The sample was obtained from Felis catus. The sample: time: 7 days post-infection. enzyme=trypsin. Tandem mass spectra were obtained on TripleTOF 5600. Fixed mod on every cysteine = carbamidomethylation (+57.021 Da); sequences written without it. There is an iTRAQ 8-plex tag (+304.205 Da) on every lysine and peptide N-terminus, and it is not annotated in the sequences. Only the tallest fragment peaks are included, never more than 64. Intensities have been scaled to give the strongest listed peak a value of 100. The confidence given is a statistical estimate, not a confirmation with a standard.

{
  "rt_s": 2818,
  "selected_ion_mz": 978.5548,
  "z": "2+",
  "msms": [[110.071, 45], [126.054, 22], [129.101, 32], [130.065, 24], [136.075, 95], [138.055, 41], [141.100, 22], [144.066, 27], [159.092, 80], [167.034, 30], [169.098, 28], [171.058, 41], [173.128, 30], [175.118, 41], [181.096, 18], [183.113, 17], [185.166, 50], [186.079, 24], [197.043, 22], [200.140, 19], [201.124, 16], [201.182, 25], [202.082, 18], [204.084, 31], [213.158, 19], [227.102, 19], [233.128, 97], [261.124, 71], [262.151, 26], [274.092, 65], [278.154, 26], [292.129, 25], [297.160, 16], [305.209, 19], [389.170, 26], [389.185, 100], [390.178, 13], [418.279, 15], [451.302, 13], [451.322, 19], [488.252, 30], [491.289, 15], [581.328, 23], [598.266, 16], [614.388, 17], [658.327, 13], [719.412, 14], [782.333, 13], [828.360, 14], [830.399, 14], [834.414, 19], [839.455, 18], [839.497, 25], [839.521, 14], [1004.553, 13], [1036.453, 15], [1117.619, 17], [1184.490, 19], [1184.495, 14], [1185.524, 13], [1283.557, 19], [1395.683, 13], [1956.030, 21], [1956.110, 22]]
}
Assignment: WLDDIGLPQYK, 0.99
Molecular formula: C78[13C]14H142N20[15N]2O24
Monoisotopic mass: 1955.0978 Da
Matched intensity: 19%
Cleavages seen: 7 of 10
Marked peaks:
136.075  immonium Y
159.092  immonium W
451.322  y1
491.289  b1
614.388  y2
719.412  b3
834.414  b4
839.497  y4
1004.553  b6
1117.619  b7
1956.110  parent